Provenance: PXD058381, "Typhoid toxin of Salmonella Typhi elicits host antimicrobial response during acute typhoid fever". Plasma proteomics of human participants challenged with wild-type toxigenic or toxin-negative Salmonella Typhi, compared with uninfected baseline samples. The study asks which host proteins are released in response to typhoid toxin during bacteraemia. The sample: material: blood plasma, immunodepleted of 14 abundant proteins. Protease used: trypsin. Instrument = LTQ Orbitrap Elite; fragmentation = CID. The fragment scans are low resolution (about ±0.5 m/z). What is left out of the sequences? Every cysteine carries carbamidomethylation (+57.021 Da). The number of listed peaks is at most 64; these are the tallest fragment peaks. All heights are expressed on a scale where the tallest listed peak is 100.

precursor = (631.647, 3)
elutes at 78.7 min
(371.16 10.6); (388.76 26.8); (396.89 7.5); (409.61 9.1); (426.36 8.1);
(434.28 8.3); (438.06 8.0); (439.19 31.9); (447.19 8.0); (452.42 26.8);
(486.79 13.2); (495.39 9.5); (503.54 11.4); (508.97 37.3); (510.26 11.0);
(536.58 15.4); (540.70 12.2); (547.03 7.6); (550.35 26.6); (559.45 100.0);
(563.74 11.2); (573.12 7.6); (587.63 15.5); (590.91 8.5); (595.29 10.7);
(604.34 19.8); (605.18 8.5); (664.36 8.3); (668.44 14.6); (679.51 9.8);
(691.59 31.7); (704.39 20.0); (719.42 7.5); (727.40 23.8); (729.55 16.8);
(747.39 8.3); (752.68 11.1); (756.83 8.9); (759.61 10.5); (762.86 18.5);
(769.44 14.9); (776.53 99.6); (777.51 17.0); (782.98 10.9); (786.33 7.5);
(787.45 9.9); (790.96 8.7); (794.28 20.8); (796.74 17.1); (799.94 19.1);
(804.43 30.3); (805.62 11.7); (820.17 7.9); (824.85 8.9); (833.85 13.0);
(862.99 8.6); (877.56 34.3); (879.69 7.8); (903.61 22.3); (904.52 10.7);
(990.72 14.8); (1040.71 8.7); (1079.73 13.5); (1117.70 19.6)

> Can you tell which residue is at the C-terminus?
R = arginine.

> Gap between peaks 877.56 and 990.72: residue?
The spacing comes out at 113.16. That corresponds to leucine or isoleucine (L/I), residue mass 113.08.

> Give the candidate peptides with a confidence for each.
M[+15.9949]REIEEVLTPEMLMR - 99%

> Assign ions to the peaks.
439.19 (y7^2), 452.42 (b7^2), 508.97 (b8^2), 550.35 (y4), 559.45 (b9^2), 679.51 (y5), 776.53 (y6), 777.51 (y6 isotope), 787.45 (b6-NH3), 804.43 (b6), 805.62 (b6 isotope), 877.56 (y7), 903.61 (b7), 904.52 (b7 isotope), 990.72 (y8), 1117.70 (b9)

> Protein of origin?
Kallistatin (SERPINA4, P29622), residues 286 to 300.